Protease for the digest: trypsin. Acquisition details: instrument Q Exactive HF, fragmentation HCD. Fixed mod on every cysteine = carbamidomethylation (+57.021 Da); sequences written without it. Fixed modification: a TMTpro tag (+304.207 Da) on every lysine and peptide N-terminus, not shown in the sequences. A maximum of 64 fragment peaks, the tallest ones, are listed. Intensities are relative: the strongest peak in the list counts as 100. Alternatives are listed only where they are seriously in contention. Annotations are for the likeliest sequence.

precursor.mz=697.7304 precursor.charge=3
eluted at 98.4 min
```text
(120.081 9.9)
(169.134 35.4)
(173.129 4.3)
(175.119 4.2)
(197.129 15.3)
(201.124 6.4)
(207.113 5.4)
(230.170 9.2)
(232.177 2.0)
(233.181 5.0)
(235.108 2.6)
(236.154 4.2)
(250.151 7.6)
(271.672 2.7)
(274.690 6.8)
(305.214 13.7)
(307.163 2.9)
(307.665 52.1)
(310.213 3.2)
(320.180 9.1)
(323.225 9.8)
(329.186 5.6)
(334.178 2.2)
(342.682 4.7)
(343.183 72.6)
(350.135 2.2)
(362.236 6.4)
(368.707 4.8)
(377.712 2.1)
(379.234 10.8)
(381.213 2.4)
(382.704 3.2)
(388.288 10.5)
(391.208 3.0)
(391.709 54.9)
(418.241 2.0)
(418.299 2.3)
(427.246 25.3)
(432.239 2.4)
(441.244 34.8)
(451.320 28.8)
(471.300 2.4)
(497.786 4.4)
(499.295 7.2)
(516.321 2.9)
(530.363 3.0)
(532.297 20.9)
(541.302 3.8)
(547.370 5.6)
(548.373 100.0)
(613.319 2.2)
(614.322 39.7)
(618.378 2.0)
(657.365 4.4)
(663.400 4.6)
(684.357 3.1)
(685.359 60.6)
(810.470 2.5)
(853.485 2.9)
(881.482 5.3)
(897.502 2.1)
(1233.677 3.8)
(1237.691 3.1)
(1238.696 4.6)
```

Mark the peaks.
548.37 y2; 343.18 b4++; 685.36 b4; 391.71 b5++; 307.67 b3++; 614.32 b3; 169.13 internal PV-CO; 441.24 b6++; 451.32 y1; 532.30 b8-H2O++; 197.13 internal PV; 305.21 cleaved tag; 120.08 immonium F; 250.15 b2++; 499.30 b2; 274.69 y2++; 201.12 internal LS; 362.24 b1; 207.11 internal SF-CO; 881.48 b6; 663.40 y3; 657.37 a4; 497.79 b7++; 173.13 internal LS-CO; 541.30 b8++; 382.70 b5-H2O++; 310.21 internal PVL; 530.36 y2-H2O; 853.49 a6; 235.11 internal SF; 810.47 y4; 471.30 a2; 432.24 b6-H2O++; 334.18 b4-H2O++; 350.14 internal SFD; 897.50 y5

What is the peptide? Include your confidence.
GHDAPVLSLSFDPK - 0.99

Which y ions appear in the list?
y1, y2, y3, y4 and y5.